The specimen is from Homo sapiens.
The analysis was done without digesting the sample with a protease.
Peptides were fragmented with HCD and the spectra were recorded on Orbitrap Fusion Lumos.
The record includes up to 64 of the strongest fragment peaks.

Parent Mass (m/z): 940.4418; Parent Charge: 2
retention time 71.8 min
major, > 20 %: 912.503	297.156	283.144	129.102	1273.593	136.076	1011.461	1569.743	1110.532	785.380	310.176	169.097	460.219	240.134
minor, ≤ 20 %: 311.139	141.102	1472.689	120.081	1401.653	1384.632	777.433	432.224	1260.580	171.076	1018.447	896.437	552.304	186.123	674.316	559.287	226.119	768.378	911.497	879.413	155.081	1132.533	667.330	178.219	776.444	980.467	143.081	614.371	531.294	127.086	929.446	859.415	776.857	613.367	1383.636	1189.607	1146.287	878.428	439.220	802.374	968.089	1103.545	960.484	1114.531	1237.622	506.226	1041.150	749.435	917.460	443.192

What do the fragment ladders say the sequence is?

Given a precursor m/z of 940.4418 and a charge of 2+, the neutral mass equals 1878.869 Da.

y series from the C-terminal end, starting value H2O + H+ (19.018):
y2 310.176: +291.158 = maybe K + Y; order not shown
y3 439.220: +129.044 = E
y4 552.304: +113.084 = L/I
y5 667.330: +115.026 = D
y6 768.378: +101.048 = T
y7 896.437: +128.059 = Q
y8 1011.461: +115.024 = D
y9 1110.532: +99.071 = V
y10 1273.593: +163.061 = Y
y11 1401.653: +128.060 = Q
y12 1472.689: +71.036 = A
y13 1569.743: +97.054 = P
Step from the last y ion to MH+: 310.13 = maybe F + Y; order not shown

Putting the steps together: [gap 310.13]PAQYVDQTDLE[gap 291.158]. This is not a full sequence. I and L are not distinguished.

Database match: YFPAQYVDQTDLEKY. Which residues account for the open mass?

310.13 = YF (calculated 310.132)
291.158 = KY (calculated 291.158)
Peptide mass: 1878.868 Da (calculated).

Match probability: 99%
Peak labels: y2+ (310.18), y3+ (439.22), y4+ (552.30), y5+ (667.33), y6+ (768.38), y7+ (896.44), y8+ (1011.46), y9+ (1110.53), y10+ (1273.59), y11+ (1401.65), y12+ (1472.69), y13+ (1569.74), y13++ (785.38), b2+ (311.14), y7-H2O+ (878.43), y7-NH3+ (879.41), y11-H2O+ (1383.64), y11-NH3+ (1384.63), y13-NH3++ (776.86), a2+ (283.14), internal-PA-CO (141.10), internal-PA (169.10), internal-PAQ (297.16), internal-PAQY (460.22), internal-QYVD (506.23), internal-PAQYV (559.29), internal-PAQYVD (674.32), immonium F (120.08), immonium Y (136.08)